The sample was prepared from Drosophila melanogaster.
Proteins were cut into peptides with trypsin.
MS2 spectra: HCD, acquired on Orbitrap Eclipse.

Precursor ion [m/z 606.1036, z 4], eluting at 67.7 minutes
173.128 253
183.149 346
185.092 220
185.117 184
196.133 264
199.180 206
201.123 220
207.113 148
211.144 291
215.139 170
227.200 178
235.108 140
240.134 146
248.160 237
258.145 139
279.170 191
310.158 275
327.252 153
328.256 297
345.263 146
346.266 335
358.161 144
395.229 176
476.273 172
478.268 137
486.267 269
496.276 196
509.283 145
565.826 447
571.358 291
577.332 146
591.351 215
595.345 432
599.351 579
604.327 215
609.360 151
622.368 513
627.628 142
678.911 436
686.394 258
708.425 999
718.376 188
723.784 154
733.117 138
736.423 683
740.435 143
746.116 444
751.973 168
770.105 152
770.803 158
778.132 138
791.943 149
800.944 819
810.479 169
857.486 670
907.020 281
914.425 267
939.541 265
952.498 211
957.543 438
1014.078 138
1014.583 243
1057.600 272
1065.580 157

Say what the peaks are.
y(8)++ at 509.28, y(9)++ +I at 565.83, y(10)++ +I at 622.37, y(11)++ +L at 678.91, y(12)++ +D at 736.42, y(13)++ +E at 800.94, y(14)++ +L at 857.49, y(15)++ +V at 907.02, y(16)++ +T at 957.54, y(17)++ +I at 1014.08, y(18)++ +S at 1057.60, y(20)+++ +PP at 770.11, b(2)+ +IP at 211.14, b(4)+ +PS at 395.23, b(6)+ +IT at 609.36, b(7)+ +V at 708.43, b(10)+ +LED at 1065.58, y(2)-NH3+ at 258.15, y(13)-H2O++ at 791.94, b(6)-H2O+ at 591.35, a(2)+ at 183.15, int(SI-CO) at 173.13, int(PS) at 185.09, int(SI) at 201.12, int(IT) at 215.14, int(LED) at 358.16, int(PPSIT) at 496.28, int(PPSITV) at 595.35, y(17)++ isotope at 1014.58

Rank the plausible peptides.
IPPSITVLEDLIIC(cam)RKNALQK
Certainty: 99%

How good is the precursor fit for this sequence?
Calculation gives m/z 606.1029, hence an error of +1.2 ppm.

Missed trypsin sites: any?
The sequence shows 2: after R15 and K16.